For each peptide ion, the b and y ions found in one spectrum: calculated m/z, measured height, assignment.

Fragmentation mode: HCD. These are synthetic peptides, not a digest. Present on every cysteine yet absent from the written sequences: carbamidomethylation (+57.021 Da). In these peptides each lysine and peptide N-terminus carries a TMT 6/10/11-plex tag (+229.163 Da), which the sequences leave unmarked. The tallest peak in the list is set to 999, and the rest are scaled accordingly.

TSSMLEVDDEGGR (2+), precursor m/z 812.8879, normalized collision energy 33
pic 175.119 intensité 779 <y1>,
pic 289.162 intensité 380 <y3>,
pic 331.218 intensité 450 <b1>,
pic 418.204 intensité 999 <y4>,
pic 418.250 intensité 60 <b2>,
pic 505.282 intensité 120 <b3>,
pic 533.231 intensité 659 <y5>,
pic 636.322 intensité 230 <b4>,
pic 648.258 intensité 50 <y6>,
pic 747.327 intensité 250 <y7>,
pic 749.406 intensité 240 <b5>,
pic 876.369 intensité 120 <y8>,
pic 878.449 intensité 519 <b6>,
pic 977.518 intensité 170 <b7>,
pic 989.453 intensité 120 <y9>,
pic 1092.544 intensité 400 <b8>,
pic 1120.494 intensité 50 <y10>,
pic 1207.571 intensité 599 <b9>,
pic 1294.558 intensité 240 <y12>,
pic 1336.614 intensité 170 <b10>,
pic 1450.657 intensité 220 <b12>

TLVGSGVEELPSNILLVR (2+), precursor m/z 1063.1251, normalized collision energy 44
pic 175.119 intensité 509 <y1>,
pic 274.187 intensité 80 <y2>,
pic 331.218 intensité 999 <b1>,
pic 387.271 intensité 70 <y3>,
pic 444.302 intensité 649 <b2>,
pic 500.355 intensité 80 <y4>,
pic 543.370 intensité 300 <b3>,
pic 600.392 intensité 170 <b4>,
pic 613.440 intensité 50 <y5>,
pic 687.424 intensité 130 <b5>,
pic 727.482 intensité 40 <y6>,
pic 744.445 intensité 360 <b6>,
pic 814.515 intensité 20 <y7>,
pic 843.514 intensité 190 <b7>,
pic 911.567 intensité 170 <y8>,
pic 972.556 intensité 220 <b8>,
pic 1024.651 intensité 160 <y9>,
pic 1101.599 intensité 330 <b9>,
pic 1153.694 intensité 80 <y10>,
pic 1214.683 intensité 120 <b10>,
pic 1282.737 intensité 30 <y11>,
pic 1438.826 intensité 30 <y13>,
pic 1525.858 intensité 20 <y14>,
pic 1582.880 intensité 80 <y15>,
pic 1681.948 intensité 40 <y16>,
pic 1795.032 intensité 20 <y17>

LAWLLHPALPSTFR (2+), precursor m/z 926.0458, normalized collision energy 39
pic 175.119 intensité 250 <y1>,
pic 322.187 intensité 50 <y2>,
pic 343.254 intensité 759 <b1>,
pic 414.291 intensité 999 <b2>,
pic 423.235 intensité 40 <y3>,
pic 530.829 intensité 40 <b7(2+)>,
pic 566.347 intensité 80 <b8(2+)>,
pic 600.371 intensité 829 <b3>,
pic 607.320 intensité 260 <y5>,
pic 622.889 intensité 30 <b9(2+)>,
pic 713.455 intensité 839 <b4>,
pic 720.404 intensité 80 <y6>,
pic 791.441 intensité 80 <y7>,
pic 826.539 intensité 569 <b5>,
pic 888.494 intensité 899 <y8>,
pic 963.598 intensité 140 <b6>,
pic 1025.553 intensité 330 <y9>,
pic 1138.637 intensité 270 <y10>,
pic 1244.772 intensité 20 <b9>,
pic 1251.721 intensité 160 <y11>,
pic 1437.800 intensité 150 <y12>,
pic 1508.837 intensité 160 <y13>

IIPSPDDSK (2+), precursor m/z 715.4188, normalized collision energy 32
pic 343.254 intensité 879 <b1>,
pic 376.276 intensité 70 <y1>,
pic 395.711 intensité 60 <y5(2+)>,
pic 439.227 intensité 20 <y6(2+)>,
pic 456.338 intensité 899 <b2>,
pic 463.308 intensité 450 <y2>,
pic 487.753 intensité 30 <y7(2+)>,
pic 544.295 intensité 50 <y8(2+)>,
pic 553.391 intensité 10 <b3>,
pic 578.335 intensité 210 <y3>,
pic 640.423 intensité 80 <b4>,
pic 693.362 intensité 20 <y4>,
pic 790.414 intensité 270 <y5>,
pic 852.503 intensité 60 <b6>,
pic 877.446 intensité 90 <y6>,
pic 967.530 intensité 120 <b7>,
pic 974.499 intensité 999 <y7>,
pic 1087.583 intensité 210 <y8>

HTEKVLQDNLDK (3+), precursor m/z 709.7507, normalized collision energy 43
pic 184.118 intensité 10 <b1(2+)>,
pic 367.229 intensité 400 <b1>,
pic 376.276 intensité 999 <y1>,
pic 468.277 intensité 100 <b2>,
pic 477.792 intensité 390 <b4(2+)>,
pic 491.303 intensité 280 <y2>,
pic 527.326 intensité 280 <b5(2+)>,
pic 583.869 intensité 130 <b6(2+)>,
pic 597.319 intensité 210 <b3>,
pic 604.387 intensité 100 <y3>,
pic 647.898 intensité 70 <b7(2+)>,
pic 705.411 intensité 200 <b8(2+)>,
pic 718.430 intensité 280 <y4>,
pic 762.433 intensité 100 <b9(2+)>,
pic 765.966 intensité 20 <y9(2+)>,
pic 830.488 intensité 20 <y10(2+)>,
pic 833.457 intensité 110 <y5>,
pic 876.488 intensité 30 <b11(2+)>,
pic 881.012 intensité 60 <y11(2+)>,
pic 954.577 intensité 40 <b4>,
pic 961.515 intensité 100 <y6>,
pic 1053.646 intensité 20 <b5>,
pic 1074.599 intensité 130 <y7>

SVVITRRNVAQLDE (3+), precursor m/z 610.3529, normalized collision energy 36
pic 148.060 intensité 666 <y1>,
pic 263.087 intensité 999 <y2>,
pic 317.202 intensité 111 <b1>,
pic 376.171 intensité 111 <y3>,
pic 416.271 intensité 333 <b2>,
pic 443.290 intensité 222 <b6(2+)>,
pic 504.230 intensité 222 <y4>,
pic 515.339 intensité 555 <b3>,
pic 521.340 intensité 333 <b7(2+)>,
pic 575.267 intensité 777 <y5>,
pic 578.362 intensité 222 <b8(2+)>,
pic 627.896 intensité 111 <b9(2+)>,
pic 628.423 intensité 222 <b4>,
pic 663.414 intensité 444 <b10(2+)>,
pic 674.336 intensité 444 <y6>,
pic 727.444 intensité 444 <b11(2+)>

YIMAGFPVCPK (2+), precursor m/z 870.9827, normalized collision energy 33
pic 376.276 intensité 290 <y1>,
pic 393.234 intensité 699 <b1>,
pic 473.328 intensité 989 <y2>,
pic 506.318 intensité 470 <b2>,
pic 633.359 intensité 370 <y3>,
pic 637.358 intensité 490 <b3>,
pic 708.395 intensité 360 <b4>,
pic 765.417 intensité 480 <b5>,
pic 829.480 intensité 999 <y5>,
pic 912.485 intensité 699 <b6>,
pic 976.549 intensité 150 <y6>,
pic 1033.570 intensité 250 <y7>,
pic 1104.607 intensité 250 <y8>,
pic 1108.606 intensité 130 <b8>,
pic 1235.648 intensité 240 <y9>,
pic 1268.637 intensité 180 <b9>,
pic 1348.732 intensité 110 <y10>